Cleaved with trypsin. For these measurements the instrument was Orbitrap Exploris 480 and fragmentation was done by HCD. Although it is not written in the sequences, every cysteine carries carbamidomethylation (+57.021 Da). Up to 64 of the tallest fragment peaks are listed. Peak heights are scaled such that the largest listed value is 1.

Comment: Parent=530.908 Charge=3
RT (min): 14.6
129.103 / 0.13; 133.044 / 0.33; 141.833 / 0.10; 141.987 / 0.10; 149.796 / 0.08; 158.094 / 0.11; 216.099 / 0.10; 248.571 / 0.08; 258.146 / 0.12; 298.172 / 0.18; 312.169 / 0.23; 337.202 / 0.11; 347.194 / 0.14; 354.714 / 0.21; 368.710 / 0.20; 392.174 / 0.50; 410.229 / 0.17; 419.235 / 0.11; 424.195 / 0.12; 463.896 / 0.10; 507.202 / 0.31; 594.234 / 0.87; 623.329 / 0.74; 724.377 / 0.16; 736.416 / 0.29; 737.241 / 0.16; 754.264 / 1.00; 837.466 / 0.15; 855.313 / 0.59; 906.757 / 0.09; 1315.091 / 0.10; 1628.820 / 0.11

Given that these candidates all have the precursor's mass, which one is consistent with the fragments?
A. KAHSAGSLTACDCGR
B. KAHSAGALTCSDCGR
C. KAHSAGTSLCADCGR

KAHSAGALTCSDCGR, option B. Number of matched b and y ions: 3 for A, 12 for B and 3 for C.

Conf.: very high
Fragment ions: y6 (754.264); y5 (594.234); b7 (623.329); y7 (855.313); y3 (392.174); immonium C(cam) (133.044); y4 (507.202); b8 (736.416); b7++ (312.169); b8++ (368.710); b9-H2O++ (410.229); y6-NH3 (737.241); b9 (837.466); y1-NH3 (158.094); b3 (337.202); b9++ (419.235); internal SAG (216.099)